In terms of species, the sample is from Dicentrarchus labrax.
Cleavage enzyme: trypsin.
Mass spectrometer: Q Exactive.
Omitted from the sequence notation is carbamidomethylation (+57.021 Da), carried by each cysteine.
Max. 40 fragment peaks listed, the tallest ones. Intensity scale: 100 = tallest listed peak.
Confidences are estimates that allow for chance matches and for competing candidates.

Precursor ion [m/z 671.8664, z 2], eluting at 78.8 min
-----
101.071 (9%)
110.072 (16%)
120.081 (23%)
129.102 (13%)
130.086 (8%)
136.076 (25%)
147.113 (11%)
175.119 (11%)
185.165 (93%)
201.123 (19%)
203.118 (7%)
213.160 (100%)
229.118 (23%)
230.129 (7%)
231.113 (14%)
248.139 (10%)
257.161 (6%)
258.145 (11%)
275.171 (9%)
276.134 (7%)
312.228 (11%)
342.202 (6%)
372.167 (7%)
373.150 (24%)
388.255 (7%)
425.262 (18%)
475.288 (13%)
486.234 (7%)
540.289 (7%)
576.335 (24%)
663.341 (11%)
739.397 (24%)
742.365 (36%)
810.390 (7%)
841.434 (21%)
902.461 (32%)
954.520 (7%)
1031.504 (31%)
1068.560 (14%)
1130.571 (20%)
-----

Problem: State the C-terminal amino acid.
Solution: K, lysine.

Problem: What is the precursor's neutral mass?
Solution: 1341.718 Da. Working: subtract the proton mass 1.00728 from the m/z, then multiply by 2.

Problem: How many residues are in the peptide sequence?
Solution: Peptide length = 11 residues.

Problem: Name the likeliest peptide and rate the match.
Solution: VLVEYYTSLQK - 0.99

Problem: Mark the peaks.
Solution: y1 (147.113); y2 (275.171); y3 (388.255); y4 (475.288); y5 (576.335); y6 (739.397); y7 (902.461); y8 (1031.504); y9 (1130.571); b2 (213.160); b3 (312.228); b9 (1068.560); y1-H2O (129.102); y1-NH3 (130.086); y2-H2O (257.161); y2-NH3 (258.145); a2 (185.165); SL internal (201.123); VE internal (229.118); LVE internal (342.202); immonium Q (101.071); immonium Y (136.076)